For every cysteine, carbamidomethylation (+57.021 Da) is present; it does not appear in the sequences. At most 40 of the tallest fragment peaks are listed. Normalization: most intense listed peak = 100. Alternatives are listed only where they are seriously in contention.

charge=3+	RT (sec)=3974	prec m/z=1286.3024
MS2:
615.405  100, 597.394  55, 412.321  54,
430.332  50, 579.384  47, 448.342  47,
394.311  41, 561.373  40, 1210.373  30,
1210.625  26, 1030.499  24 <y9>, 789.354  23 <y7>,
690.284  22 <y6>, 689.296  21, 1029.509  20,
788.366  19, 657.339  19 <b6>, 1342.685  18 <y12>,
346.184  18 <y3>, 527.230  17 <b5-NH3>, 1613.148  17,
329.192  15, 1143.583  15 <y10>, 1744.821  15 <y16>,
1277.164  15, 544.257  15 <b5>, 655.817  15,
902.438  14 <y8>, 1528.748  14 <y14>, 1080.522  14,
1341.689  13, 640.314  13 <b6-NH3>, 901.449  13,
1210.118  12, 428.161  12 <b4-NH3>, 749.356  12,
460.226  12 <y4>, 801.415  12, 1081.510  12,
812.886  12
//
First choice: QNAMVLPQWN(deam)ANANAILYVTDGEAQIQIVN(deam)DNGNR [15%]; else QNAMVLPQWNAN(deam)ANAILYVTDGEAQIQIVN(deam)DNGNR [15%]; else QNAMVLPQWNANAN(deam)AILYVTDGEAQIQIVN(deam)DNGNR [10%]; else QNAMVLPQWNANANAILYVTDGEAQIQIVN(deam)DNGNR selected as M+1 [10%]

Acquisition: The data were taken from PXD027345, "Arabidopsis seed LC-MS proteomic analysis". The sample derives from Arabidopsis thaliana. Digestion: trypsin. Acquisition details: instrument Q Exactive HF, fragmentation HCD.